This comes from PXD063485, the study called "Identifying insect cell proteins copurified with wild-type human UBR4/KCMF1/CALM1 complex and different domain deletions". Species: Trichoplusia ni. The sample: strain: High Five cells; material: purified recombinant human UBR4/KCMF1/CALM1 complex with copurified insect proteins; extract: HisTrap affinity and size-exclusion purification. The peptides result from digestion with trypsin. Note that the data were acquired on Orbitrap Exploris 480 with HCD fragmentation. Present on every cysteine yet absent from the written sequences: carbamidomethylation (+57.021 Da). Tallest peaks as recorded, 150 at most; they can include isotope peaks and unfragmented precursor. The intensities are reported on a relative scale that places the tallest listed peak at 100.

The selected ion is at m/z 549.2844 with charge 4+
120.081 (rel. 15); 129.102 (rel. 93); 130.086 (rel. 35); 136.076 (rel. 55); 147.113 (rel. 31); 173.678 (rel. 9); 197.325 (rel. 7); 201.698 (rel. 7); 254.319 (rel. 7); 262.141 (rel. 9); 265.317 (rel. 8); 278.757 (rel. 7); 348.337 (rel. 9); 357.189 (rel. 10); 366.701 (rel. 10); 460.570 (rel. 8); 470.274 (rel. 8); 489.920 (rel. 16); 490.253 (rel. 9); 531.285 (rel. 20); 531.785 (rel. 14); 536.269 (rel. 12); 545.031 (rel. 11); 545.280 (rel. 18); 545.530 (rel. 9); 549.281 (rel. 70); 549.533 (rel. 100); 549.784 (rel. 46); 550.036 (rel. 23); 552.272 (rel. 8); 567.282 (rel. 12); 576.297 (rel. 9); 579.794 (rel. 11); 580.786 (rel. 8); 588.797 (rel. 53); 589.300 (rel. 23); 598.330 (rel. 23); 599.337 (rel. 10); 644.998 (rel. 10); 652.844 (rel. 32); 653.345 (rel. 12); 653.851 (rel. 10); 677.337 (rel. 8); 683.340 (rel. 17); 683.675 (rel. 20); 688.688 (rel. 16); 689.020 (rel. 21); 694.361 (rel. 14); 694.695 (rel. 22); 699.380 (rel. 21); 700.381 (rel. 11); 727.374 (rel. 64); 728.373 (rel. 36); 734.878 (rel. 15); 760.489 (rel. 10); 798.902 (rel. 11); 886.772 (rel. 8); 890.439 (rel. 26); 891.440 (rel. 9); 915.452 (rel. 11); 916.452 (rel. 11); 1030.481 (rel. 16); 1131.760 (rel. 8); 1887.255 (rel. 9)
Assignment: [Acetyl]-ASRLQEYKDTLDRSLNDK (near certain)
Molecular formula: C92H152N28O34
Bonds covered: 12 of 17
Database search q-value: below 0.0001
From protein: Receptor expression-enhancing protein (LOC113496064, A0A7E5VRJ7)
Species: Trichoplusia ni
Order not fixed by the main ion series: S2-R3, T10-D12, S14-N16
Labelled peaks: y1 at 147.113 | y2 at 262.141 | y5 at 576.297 | y6++ at 366.701 | y9++ at 531.285 | y10++ at 588.797 | y11++ at 652.844 | y12+++ at 489.920 | y13++ at 798.902 | y17+++ at 694.361 | b3 at 357.189 | b4 at 470.274 | b5 at 598.330 | b6 at 727.374 | b7 at 890.439 | b9++ at 567.282 | b16+++ at 644.998 | b17+++ at 683.340 | y1-H2O at 129.102 | y1-NH3 at 130.086 | y10-H2O++ at 579.794 | a6 at 699.380 | precursor-NH3++++ at 545.031 | precursor++++ at 549.281 | imm Y at 136.076 | y12+++ M+1 at 490.253 | y9++ M+1 at 531.785 | precursor-NH3++++ M+1 at 545.280 | precursor-NH3++++ M+2 at 545.530 | precursor++++ M+1 at 549.533 | precursor++++ M+2 at 549.784 | precursor++++ M+3 at 550.036 | y10++ M+1 at 589.300 | b5 M+1 at 599.337 | y11++ M+1 at 653.345 | y11++ M+2 at 653.851 | b17+++ M+1 at 683.675 | y17+++ M+1 at 694.695 | a6 M+1 at 700.381 | b6 M+1 at 728.373 | b7 M+1 at 891.440